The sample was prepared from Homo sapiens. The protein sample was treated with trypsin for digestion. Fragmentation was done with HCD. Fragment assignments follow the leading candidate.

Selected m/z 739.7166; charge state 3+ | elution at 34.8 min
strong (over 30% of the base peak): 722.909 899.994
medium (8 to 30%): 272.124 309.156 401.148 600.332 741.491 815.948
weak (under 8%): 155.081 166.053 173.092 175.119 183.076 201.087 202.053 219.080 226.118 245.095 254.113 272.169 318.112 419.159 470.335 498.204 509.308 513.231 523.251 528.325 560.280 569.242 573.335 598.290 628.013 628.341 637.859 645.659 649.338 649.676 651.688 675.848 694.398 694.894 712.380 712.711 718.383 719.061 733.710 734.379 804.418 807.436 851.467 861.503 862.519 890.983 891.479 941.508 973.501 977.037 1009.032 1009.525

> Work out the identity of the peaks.
y1 (175.119), y2 (272.169), y5 (528.325), y8 (861.503), y9²⁺ (509.308), y10²⁺ (573.335), y11²⁺ (637.859), y12²⁺ (694.398), y13²⁺ (722.909), y14²⁺ (815.948), y15²⁺ (851.467), y16²⁺ (899.994), y18²⁺ (1009.032), b2 (201.087), b3 (272.124), b4 (419.159), y14-NH3²⁺ (807.436), y16-H2O²⁺ (890.983), y16-NH3²⁺ (891.479), b2-H2O (183.076), b3-H2O (254.113), b4-H2O (401.148), b5-H2O (498.204), b6-CH4SO (523.251), b6-H2O (569.242), a2 (173.092), precursor-CH4SO³⁺ (718.383), precursor-H2O³⁺ (733.710), internal-AM[Oxidation] (219.080), internal-M[Oxidation]P (245.095), y12²⁺+i (694.894), y18²⁺+i (1009.525)

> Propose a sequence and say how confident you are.
EAAM[Oxidation]PAWGLEQRPHVAGKPR (0.99)